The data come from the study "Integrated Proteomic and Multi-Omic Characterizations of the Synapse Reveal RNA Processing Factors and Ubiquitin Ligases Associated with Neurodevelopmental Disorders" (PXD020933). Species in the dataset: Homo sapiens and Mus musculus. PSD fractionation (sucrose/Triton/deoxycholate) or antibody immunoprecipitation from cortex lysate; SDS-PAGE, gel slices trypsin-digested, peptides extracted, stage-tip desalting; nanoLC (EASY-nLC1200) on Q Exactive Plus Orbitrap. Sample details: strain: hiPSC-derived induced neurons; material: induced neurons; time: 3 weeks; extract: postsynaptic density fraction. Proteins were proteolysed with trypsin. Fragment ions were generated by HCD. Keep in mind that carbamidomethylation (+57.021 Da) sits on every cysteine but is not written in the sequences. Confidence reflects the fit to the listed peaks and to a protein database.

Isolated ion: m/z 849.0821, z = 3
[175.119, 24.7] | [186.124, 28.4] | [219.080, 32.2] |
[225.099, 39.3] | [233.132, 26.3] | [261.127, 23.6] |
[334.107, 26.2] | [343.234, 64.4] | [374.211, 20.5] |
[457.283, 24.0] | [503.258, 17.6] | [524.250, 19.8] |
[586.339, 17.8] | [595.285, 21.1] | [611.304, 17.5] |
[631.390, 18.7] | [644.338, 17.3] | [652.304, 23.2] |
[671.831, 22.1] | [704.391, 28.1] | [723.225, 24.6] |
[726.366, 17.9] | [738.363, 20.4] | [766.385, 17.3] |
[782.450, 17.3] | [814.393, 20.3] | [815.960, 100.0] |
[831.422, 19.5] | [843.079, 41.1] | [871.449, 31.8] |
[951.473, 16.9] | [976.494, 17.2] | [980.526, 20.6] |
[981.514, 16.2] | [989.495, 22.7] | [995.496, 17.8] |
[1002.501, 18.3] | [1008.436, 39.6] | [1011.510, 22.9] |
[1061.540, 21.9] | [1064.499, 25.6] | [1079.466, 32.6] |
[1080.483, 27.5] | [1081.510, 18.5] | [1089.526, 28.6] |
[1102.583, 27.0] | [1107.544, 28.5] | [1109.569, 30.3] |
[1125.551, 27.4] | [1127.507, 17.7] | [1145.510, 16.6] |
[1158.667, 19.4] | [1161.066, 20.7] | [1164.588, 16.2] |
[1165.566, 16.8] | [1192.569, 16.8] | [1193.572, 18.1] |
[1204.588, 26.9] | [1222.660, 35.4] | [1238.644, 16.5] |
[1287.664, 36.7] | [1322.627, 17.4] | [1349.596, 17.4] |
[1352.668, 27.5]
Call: HSAEVAGYQDSIGQLENDLRNTK
Reliability: 0.90
Elemental formula: C106H169N33O40
Share of listed intensity explained: 24%
Bond coverage: 10 of 22
Taxon: Homo sapiens
Measured neutral mass: 2544.224 Da
Identified fragments:
225.099: b2
524.250: b5
595.285: b6
631.390: y5
644.338: y11^2
652.304: b7
843.079: prec-H2O^3
989.495: y8
1002.501: y18-H2O^2
1011.510: y18^2
1102.583: y9
1125.551: y20^2
1161.066: y21^2
1204.588: y22^2
1287.664: y11